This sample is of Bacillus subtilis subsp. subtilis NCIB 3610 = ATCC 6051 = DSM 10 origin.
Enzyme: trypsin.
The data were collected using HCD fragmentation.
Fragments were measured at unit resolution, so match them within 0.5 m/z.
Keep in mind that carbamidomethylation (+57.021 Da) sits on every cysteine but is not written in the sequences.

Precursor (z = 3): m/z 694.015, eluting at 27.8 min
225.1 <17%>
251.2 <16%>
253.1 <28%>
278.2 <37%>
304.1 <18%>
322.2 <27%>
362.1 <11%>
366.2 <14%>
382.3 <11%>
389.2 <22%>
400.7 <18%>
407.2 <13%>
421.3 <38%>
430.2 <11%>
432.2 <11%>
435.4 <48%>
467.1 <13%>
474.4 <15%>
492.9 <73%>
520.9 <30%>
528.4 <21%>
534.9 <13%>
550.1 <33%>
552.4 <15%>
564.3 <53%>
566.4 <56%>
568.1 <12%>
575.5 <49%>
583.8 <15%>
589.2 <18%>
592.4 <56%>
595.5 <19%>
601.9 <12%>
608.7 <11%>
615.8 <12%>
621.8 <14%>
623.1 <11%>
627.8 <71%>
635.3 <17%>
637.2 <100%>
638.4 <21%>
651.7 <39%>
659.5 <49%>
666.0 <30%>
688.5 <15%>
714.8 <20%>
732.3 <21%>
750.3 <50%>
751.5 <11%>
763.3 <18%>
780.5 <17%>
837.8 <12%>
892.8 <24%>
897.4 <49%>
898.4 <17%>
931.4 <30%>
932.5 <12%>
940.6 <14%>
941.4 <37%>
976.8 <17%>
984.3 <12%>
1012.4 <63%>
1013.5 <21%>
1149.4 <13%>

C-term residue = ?
Lysine, i.e. K.

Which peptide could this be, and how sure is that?
KAPSHLEPAHDFISGSQMK
Reliability: 0.99

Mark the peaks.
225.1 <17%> [unknown]
251.2 <16%> [unknown]
253.1 <28%> [unknown]
278.2 <37%> [y2]
304.1 <18%> [unknown]
322.2 <27%> [unknown]
362.1 <11%> [unknown]
366.2 <14%> [b4-H2O]
382.3 <11%> [b7^2+]
389.2 <22%> [unknown]
400.7 <18%> [unknown]
407.2 <13%> [unknown]
421.3 <38%> [unknown]
430.2 <11%> [unknown]
432.2 <11%> [unknown]
435.4 <48%> [unknown]
467.1 <13%> [unknown]
474.4 <15%> [unknown]
492.9 <73%> [unknown]
520.9 <30%> [unknown]
528.4 <21%> [unknown]
534.9 <13%> [b10^2+]
550.1 <33%> [y5]
552.4 <15%> [unknown]
564.3 <53%> [unknown]
566.4 <56%> [y15^3+ or y10-H2O^2+]
568.1 <12%> [unknown]
575.5 <49%> [y10^2+]
583.8 <15%> [unknown]
589.2 <18%> [unknown]
592.4 <56%> [b11^2+]
595.5 <19%> [unknown]
601.9 <12%> [y11-H2O^2+ or b17^3+]
608.7 <11%> [unknown]
615.8 <12%> [unknown]
621.8 <14%> [unknown]
623.1 <11%> [unknown]
627.8 <71%> [y17^3+]
635.3 <17%> [unknown]
637.2 <100%> [y6]
638.4 <21%> [y6 iso1]
651.7 <39%> [unknown]
659.5 <49%> [y12^2+]
666.0 <30%> [b12^2+]
688.5 <15%> [unknown]
714.8 <20%> [unknown]
732.3 <21%> [y7-H2O]
750.3 <50%> [y7]
751.5 <11%> [y7 iso1]
763.3 <18%> [b7]
780.5 <17%> [y14^2+]
837.8 <12%> [b16^2+]
892.8 <24%> [y16^2+ or b17-H2O^2+]
897.4 <49%> [y8]
898.4 <17%> [y8 iso1]
931.4 <30%> [b9]
932.5 <12%> [b9 iso1]
940.6 <14%> [unknown]
941.4 <37%> [y17^2+]
976.8 <17%> [unknown]
984.3 <12%> [unknown]
1012.4 <63%> [y9]
1013.5 <21%> [y9 iso1]
1149.4 <13%> [y10]

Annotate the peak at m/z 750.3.
Peak at m/z 750.3, assigned y7: the last 7 residues (ISGSQMK), charge 1+.

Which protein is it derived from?
Uncharacterized protein YuaE (yuaE, O32078), residues 80 to 98.

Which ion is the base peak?
Peak at m/z 637.2, assigned y6: the last 6 residues (SGSQMK), charge 1+.

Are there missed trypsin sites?
Yes: after K1 (1 in all).